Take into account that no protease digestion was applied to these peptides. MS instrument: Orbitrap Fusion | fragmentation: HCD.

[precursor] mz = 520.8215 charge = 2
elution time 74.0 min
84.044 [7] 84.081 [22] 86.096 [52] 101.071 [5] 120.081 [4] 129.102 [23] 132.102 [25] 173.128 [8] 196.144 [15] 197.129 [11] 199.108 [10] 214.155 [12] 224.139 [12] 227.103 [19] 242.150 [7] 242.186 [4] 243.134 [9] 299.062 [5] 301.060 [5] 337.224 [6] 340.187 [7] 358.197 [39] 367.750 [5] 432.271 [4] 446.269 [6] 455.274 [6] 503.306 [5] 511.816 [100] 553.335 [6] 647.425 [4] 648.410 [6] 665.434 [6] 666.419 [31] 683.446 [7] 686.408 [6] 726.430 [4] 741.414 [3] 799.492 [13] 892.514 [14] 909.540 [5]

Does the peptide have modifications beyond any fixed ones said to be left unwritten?
Negative.

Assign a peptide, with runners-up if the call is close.
1. QLLKSLPEL (very high, 99%)

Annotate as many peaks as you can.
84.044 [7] [E-H2O immonium] 84.081 [22] [K-NH3 immonium] 86.096 [52] [L/I immonium] 101.071 [5] [a1] 120.081 [4] [unknown] 129.102 [23] [unknown] 132.102 [25] [y1] 173.128 [8] [unknown] 196.144 [15] [unknown] 197.129 [11] [unknown] 199.108 [10] [int(PE-CO)] 214.155 [12] [a2] 224.139 [12] [b2-H2O] 227.103 [19] [int(PE)] 242.150 [7] [b2] 242.186 [4] [int(LK)] 243.134 [9] [y2-H2O] 299.062 [5] [unknown] 301.060 [5] [unknown] 337.224 [6] [b3-H2O] 340.187 [7] [y3-H2O] 358.197 [39] [y3] 367.750 [5] [unknown] 432.271 [4] [unknown] 446.269 [6] [b8-H2O^2] 455.274 [6] [b8^2] 503.306 [5] [unknown] 511.816 [100] [precursor-H2O^2] 553.335 [6] [b5-NH3] 647.425 [4] [unknown] 648.410 [6] [unknown] 665.434 [6] [b6-H2O] 666.419 [31] [b6-NH3] 683.446 [7] [b6] 686.408 [6] [y6] 726.430 [4] [unknown] 741.414 [3] [unknown] 799.492 [13] [y7] 892.514 [14] [b8-NH3] 909.540 [5] [b8]

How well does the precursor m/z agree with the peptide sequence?
The expected m/z is 520.8211, making the error +0.7 ppm.

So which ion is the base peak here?
m/z: 511.816 | Ion: precursor-H2O^2 | Description: the whole peptide after loss of water

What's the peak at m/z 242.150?
Ion b2 is the peak at m/z 242.150: the first 2 residues (QL), charge 1+.